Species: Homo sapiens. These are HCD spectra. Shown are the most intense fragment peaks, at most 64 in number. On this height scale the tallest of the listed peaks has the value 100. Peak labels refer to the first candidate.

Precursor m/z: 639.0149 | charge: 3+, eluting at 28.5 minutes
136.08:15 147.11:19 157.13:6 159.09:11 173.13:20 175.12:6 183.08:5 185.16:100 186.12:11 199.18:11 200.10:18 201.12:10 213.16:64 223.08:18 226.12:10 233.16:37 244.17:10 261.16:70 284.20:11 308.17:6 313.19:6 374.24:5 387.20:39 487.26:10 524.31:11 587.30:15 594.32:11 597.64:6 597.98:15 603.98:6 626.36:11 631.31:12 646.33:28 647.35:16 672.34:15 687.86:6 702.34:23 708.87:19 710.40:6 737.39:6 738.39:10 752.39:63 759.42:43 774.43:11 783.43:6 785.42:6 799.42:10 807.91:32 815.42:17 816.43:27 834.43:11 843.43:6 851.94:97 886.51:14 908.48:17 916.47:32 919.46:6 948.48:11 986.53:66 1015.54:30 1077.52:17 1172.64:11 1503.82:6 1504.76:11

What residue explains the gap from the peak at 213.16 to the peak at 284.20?
Difference 71.04, in line with alanine (A) (residue mass 71.04).

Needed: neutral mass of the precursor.
1914.023 Da. Working: subtract the proton mass 1.00728 from the m/z, then multiply by 3.

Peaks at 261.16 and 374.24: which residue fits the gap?
Between the peaks lies a gap of 113.08, matching leucine or isoleucine (L/I), for which the residue mass is 113.08.

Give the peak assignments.
ion	m/z
y1	147.11
immonium W	159.09
a2	185.16
internal-GK	186.12
internal-AQ	200.10
b2	213.16
y2	261.16
b3	284.20
internal-LAQ	313.19
y3	374.24
internal-SWI	387.20
y5	647.35
y13^2+	708.87
y14^2+	752.39
y15-NH3^2+	807.91
y15^2+	816.43
y16-NH3^2+	843.43
y16^2+	851.94
y17^2+	908.48
y8	986.53

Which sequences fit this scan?
VLAQSSGTGKPLESWINK - firm, 99%

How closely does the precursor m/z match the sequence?
We calculate m/z 639.0143, so the error is +0.9 ppm.

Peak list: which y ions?
y1, y2, y3, y5, y8, y13, y14, y15, y16 and y17.

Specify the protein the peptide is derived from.
mRNA-decapping enzyme 1B (DCP1B, Q8IZD4), residues 479 to 496.

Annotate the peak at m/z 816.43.
m/z 816.43 is due to y15^2+, that is, the last 15 residues (QSSGTGKPLESWINK), charge 2+.